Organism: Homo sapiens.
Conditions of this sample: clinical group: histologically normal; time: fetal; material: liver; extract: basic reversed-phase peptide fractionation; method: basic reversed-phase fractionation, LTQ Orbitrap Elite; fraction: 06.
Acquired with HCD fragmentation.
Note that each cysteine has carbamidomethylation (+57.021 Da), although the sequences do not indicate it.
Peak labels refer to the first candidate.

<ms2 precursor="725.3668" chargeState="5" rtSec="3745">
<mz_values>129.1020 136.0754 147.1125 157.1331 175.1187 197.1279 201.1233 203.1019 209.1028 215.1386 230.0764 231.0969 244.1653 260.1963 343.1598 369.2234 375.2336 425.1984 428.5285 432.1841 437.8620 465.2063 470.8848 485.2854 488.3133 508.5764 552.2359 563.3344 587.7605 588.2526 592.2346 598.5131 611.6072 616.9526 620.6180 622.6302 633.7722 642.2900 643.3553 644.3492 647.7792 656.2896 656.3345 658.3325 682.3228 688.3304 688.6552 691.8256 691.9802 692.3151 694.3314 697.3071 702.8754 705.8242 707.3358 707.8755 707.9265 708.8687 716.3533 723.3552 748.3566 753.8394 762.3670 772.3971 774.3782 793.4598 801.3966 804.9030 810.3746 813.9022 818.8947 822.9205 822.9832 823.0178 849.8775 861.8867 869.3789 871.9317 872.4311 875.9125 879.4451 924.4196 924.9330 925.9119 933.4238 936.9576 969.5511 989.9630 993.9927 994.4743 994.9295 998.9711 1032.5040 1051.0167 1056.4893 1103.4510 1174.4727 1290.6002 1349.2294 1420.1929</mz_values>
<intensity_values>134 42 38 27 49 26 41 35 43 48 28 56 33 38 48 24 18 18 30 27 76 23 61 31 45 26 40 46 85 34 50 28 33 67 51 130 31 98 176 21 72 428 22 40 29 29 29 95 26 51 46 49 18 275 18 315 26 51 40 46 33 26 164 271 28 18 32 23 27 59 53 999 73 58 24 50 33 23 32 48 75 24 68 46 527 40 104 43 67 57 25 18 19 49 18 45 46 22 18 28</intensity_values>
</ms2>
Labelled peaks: y3 +TRV (375.2336); y4 +I (488.3133); y9^2+ (485.2854); y10^2+ +R (563.3344); y11^2+ +C (643.3553); y12^2+ +E (707.8755); y13^2+ +E (772.3971); y14^2+ +T (822.9205); y17^2+ +NDI (993.9927); b9^2+ (552.2359); b10^2+ +A (587.7605); b11^2+ +H (656.2896); b11^3+ (437.8620); b12^2+ +V (705.8242); b12^3+ (470.8848); b13^2+ +I (762.3670); b13^3+ (508.5764); b16^3+ +LND (622.6302); b11-NH3^2+ (647.7792); b12-NH3^2+ (697.3071); b16-NH3^2+ (924.9330); internal-IT-H2O (197.1279); internal-SL (201.1233); internal-TE-CO (203.1019); internal-AH (209.1028); internal-IT (215.1386); internal-ND (230.0764); internal-TE (231.0969); internal-LND (343.1598)
Proposed sequence: KGEREEMQDAHVILNDITEECRPPSSLITRV
Match confidence: 0.99
Calculated mass: 3621.7879 Da
Share of listed intensity explained: 53%
Backbone bonds with an ion: 15 of 30
Source protein: Integrin-linked kinase-associated serine/threonine phosphatase 2C (ILKAP, Q9H0C8)
Organism: Homo sapiens